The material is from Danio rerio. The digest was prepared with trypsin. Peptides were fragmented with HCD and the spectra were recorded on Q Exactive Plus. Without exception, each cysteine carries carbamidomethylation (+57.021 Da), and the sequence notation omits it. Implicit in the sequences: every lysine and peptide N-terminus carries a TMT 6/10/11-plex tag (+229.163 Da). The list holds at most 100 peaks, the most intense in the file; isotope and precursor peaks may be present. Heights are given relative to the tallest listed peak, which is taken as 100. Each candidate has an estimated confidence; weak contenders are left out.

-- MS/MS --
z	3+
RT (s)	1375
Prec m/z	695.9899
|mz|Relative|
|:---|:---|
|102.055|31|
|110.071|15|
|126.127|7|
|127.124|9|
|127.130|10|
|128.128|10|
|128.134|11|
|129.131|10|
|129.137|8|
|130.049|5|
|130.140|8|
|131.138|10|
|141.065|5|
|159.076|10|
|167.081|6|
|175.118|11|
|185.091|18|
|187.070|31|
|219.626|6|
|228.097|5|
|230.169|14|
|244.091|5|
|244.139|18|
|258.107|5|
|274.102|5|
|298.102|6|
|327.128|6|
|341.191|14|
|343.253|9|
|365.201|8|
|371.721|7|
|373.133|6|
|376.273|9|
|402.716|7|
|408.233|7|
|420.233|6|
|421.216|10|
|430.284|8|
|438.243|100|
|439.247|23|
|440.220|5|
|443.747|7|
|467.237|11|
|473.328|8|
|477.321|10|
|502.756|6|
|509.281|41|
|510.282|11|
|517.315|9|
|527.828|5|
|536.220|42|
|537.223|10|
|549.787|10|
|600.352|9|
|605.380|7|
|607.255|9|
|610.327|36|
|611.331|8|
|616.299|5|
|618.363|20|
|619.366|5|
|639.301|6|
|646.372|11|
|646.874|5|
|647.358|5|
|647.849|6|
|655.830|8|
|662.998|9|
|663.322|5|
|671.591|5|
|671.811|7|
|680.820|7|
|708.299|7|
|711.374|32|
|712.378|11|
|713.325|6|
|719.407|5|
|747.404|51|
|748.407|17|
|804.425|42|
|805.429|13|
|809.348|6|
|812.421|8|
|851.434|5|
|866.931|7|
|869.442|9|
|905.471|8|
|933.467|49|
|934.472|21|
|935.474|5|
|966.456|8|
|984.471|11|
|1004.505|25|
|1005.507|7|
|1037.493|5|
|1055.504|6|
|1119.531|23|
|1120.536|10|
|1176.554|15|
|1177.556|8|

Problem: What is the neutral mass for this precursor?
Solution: The m/z less the proton mass (1.00728), all multiplied by 3, is 2084.948 Da.

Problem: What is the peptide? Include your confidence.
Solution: LSSTEGEADGTTTAPPS[Phospho]R - very high

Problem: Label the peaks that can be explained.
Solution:
imm. E 102.06
reporter 126.13
reporter 127.12
reporter 127.13
reporter 128.13
reporter 128.13
reporter 129.13
reporter 129.14
reporter 130.14
reporter 131.14
int(GT-H2O) 141.07
int(GT) 159.08
y1+ 175.12
int(EG) 187.07
y4-H3PO4++ 219.63
intact tag 230.17
int(ADG) 244.09
y2-H3PO4+ 244.14
int(GEA) 258.11
int(DGT) 274.10
y3-H3PO4+ 341.19
b1+ 343.25
int(GEAD) 373.13
b2+ 430.28
y4-H3PO4+ 438.24
y4-H3PO4+ M+1 439.25
y5-H3PO4+ 509.28
y5-H3PO4+ M+1 510.28
b3+ 517.32
y4+ 536.22
y4+ M+1 537.22
b4-H2O+ 600.35
y5+ 607.26
y6-H3PO4+ 610.33
y6-H3PO4+ M+1 611.33
b4+ 618.36
b4+ M+1 619.37
p-H3PO4+++ 663.32
y6+ 708.30
y7-H3PO4+ 711.37
y7-H3PO4+ M+1 712.38
a5+ 719.41
b5+ 747.40
b5+ M+1 748.41
b6+ 804.43
b6+ M+1 805.43
y7+ 809.35
y8-H3PO4+ 812.42
y9-H3PO4+ 869.44
a7+ 905.47
b7+ 933.47
b7+ M+1 934.47
b7+ M+2 935.47
y10-H3PO4+ 984.47
b8+ 1004.51
b8+ M+1 1005.51
y11-H3PO4+ 1055.50
b9+ 1119.53
b9+ M+1 1120.54
b10+ 1176.55
b10+ M+1 1177.56

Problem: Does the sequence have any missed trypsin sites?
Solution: No site was missed.